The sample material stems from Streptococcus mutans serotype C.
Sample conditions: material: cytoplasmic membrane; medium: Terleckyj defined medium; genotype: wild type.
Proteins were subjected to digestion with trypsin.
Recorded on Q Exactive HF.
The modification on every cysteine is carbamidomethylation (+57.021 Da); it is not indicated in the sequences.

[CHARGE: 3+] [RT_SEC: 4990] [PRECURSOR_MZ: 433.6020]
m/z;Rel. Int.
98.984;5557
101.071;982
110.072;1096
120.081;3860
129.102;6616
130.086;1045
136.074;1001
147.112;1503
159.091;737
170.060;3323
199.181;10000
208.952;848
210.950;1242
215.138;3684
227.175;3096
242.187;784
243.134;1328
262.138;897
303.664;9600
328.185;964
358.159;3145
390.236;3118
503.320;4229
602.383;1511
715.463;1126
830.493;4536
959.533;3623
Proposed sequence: LLLEDLVLKDK (confidence 99%)
Mods: none; Calculated mass: 1297.7857 Da; Mass error: -1.2 ppm; Backbone bonds with an ion: 9 of 10; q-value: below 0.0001; Measured neutral mass: 1297.784 Da; Stretches of unproven order: none
What each peak is:
129.10,y1-H2O
130.09,y1-NH3
147.11,y1
199.18,a2
215.14,int(LE-CO)
227.18,b2
242.19,int(LK)
243.13,int(LE)
262.14,y2
328.19,int(DLV)
358.16,int(LED)
390.24,y3
503.32,y4
602.38,y5
715.46,y6
830.49,y7
959.53,y8